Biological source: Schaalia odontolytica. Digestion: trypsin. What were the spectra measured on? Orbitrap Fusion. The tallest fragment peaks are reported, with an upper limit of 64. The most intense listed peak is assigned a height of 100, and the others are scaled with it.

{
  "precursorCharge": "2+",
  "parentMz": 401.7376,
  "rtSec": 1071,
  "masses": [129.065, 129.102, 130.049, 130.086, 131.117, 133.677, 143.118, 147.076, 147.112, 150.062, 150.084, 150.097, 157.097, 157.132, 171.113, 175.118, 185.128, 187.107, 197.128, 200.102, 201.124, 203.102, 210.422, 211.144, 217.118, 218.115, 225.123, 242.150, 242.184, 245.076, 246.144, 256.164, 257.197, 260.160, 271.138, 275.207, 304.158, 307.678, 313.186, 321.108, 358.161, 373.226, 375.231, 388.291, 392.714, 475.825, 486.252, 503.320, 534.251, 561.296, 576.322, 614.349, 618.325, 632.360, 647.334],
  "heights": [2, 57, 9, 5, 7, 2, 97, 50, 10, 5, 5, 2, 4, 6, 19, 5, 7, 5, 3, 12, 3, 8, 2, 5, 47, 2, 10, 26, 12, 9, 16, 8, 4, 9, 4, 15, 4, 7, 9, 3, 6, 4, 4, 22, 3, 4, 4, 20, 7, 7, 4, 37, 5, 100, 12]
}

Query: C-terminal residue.
Lysine, i.e. K.

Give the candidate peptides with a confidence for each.
1. GLEDLKK, near certain, 99%

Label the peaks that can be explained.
{"y1-H2O": 129.102, "y1-NH3": 130.086, "a2": 143.118, "y1": 147.112, "b2": 171.113, "int LK": 242.184, "int ED": 245.076, "y2-H2O": 257.197, "y2": 275.207, "y5-H2O 2+": 307.678, "int LED": 358.161, "y6 2+": 373.226, "y3": 388.291, "int EDLK": 486.252, "y4": 503.320, "y5-H2O": 614.349, "y5": 632.360}

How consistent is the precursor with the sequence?
m/z calculated: 401.7371. Resulting error: +1.3 ppm.